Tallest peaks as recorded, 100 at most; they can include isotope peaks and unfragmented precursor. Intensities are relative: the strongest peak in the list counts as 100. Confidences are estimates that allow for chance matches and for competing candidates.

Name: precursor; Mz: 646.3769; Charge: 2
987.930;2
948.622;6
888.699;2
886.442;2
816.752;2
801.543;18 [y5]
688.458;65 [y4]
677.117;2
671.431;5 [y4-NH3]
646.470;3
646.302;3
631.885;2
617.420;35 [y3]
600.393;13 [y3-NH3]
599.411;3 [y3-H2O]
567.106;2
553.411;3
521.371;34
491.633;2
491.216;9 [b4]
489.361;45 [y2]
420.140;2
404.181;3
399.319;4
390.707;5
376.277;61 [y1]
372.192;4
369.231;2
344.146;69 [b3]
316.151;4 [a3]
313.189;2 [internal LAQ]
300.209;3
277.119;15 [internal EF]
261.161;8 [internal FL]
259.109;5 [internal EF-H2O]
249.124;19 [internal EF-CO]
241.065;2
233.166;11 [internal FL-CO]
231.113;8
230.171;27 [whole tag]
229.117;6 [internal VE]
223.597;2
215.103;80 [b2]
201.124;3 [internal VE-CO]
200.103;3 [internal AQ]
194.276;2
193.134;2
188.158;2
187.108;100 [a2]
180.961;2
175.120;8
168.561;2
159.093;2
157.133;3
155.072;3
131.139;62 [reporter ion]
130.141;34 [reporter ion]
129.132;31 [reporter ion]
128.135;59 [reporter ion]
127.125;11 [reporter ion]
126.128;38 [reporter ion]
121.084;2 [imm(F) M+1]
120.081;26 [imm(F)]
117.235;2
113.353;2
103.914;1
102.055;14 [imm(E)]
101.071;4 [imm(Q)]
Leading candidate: DVEFLAQLK(+229.16)
Match confidence: 99%
Modifications: a TMT 6/10/11-plex tag on K9
Theoretical neutral mass: 1290.7386 Da
Precursor error: +0.5 ppm
Matched intensity: 87%
Bond coverage: 7 of 8
Neutral mass: 1290.739 Da

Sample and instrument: The biological material was derived from Mus musculus. Myelin purified from brain by sucrose gradient; acetone precipitation, DTT reduction, acrylamide alkylation, trypsin digestion, TMTsixplex labelling, OFFGEL fractionation (12 fractions), StageTip desalting; Easy-nLC C18 60 min gradient, Orbitrap Velos HCD top10. Conditions of this sample: material: brain myelin; mixed conditions: wild type and FA2H knockout at 6, 13 and 17 months. Protease for the digest: trypsin. Instrument for these spectra: LTQ Orbitrap Velos. Note that fragments of known charge are reported as if singly charged.